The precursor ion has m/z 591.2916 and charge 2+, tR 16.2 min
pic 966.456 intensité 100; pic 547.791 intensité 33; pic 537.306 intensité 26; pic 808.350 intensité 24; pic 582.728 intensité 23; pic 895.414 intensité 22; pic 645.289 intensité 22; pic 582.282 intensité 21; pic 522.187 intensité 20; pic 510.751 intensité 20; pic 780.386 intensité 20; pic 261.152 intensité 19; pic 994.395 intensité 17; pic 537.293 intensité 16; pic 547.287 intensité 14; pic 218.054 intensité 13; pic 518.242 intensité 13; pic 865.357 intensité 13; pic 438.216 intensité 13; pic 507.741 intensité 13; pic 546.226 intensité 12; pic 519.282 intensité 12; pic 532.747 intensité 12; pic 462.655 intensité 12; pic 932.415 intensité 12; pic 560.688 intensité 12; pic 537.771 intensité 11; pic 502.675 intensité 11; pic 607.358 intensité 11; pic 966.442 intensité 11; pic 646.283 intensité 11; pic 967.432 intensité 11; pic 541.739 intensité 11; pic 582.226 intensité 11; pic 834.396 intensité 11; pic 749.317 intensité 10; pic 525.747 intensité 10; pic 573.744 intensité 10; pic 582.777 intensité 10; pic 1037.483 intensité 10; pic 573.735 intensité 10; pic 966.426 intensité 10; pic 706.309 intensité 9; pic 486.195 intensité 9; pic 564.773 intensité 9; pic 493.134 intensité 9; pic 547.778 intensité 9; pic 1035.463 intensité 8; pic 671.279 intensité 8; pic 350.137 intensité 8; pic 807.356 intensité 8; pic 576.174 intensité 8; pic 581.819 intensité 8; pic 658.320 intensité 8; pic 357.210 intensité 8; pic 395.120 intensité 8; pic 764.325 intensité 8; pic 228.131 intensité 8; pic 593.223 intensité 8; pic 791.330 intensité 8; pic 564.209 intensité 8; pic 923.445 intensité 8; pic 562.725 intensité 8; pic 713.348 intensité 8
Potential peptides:
1) SKADQDYINK (confident)
PTMs: none
Formula: C50H80N14O19
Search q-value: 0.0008
Protein match: Tetratricopeptide repeat protein (NEF87_004034, A0ABY6HYW2)
Position in protein: 324-333
Order not shown by the fragments: Q5-D6
Interpreted peaks:
* 261.152 = y2+
* 357.210 = y3-NH3+
* 518.242 = b9++
* 522.187 = int DQDY
* 537.306 = y4+
* 547.778 = y9++
* 582.282 = precursor-H2O++
* 582.777 = precursor-NH3++
* 645.289 = b6+
* 780.386 = y6+
* 791.330 = b7-NH3+
* 808.350 = b7+
* 895.414 = y7+
* 966.456 = y8+
* 1035.463 = b9+

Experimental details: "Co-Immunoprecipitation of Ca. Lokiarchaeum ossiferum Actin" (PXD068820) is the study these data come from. The specimen is from Candidatus Lokiarchaeum ossiferum. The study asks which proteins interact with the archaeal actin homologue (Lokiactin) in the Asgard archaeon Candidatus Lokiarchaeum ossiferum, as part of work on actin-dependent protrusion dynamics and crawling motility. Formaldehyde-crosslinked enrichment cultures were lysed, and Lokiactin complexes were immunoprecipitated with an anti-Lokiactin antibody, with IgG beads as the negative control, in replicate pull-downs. Protease: trypsin. MS/MS acquired on timsTOF HT.